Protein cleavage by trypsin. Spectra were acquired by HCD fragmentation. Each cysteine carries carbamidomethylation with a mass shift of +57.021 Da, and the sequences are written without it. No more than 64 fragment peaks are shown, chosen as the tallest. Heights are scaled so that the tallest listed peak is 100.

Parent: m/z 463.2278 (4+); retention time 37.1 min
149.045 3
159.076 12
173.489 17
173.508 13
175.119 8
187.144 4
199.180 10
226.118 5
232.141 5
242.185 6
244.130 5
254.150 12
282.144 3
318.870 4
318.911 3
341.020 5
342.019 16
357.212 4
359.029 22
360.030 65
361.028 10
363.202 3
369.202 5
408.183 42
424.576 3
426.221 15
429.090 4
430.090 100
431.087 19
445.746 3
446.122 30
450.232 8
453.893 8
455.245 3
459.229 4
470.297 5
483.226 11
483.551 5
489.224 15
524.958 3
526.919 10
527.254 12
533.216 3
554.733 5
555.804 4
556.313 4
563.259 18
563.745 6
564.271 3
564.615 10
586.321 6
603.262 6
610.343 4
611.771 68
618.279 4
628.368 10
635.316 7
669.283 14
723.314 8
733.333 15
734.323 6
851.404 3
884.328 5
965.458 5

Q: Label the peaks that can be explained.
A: 175.119: y_1+ +R, 232.141: y_2+ +G, 369.202: y_3+ +H, 426.221: y_4+ +G, 282.144: y_5++ +H, 723.314: y_6+ +C, 851.404: y_7+ +K, 965.458: y_8+ +N, 483.226: y_8++, 611.771: y_10++ +PC, 408.183: y_10+++, 669.283: y_11++ +D, 733.333: y_12++ +K, 489.224: y_12+++, 526.919: y_13+++ +I, 564.615: y_14+++ +L, 159.076: b_2+ +GT, 628.368: b_6+, 554.733: y_9-NH3++, 603.262: y_10-NH3++, 254.150: b_3-H2O+, 635.316: b_11-H2O++, 357.212: internal IKD, 470.297: internal LIKD, 527.254: y_13+++ 13C

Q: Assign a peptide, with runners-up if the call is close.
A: GTLIKDPCNKCHGHGR
ID confidence: 99%

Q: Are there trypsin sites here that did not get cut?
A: 2 missed: after K5 and K10.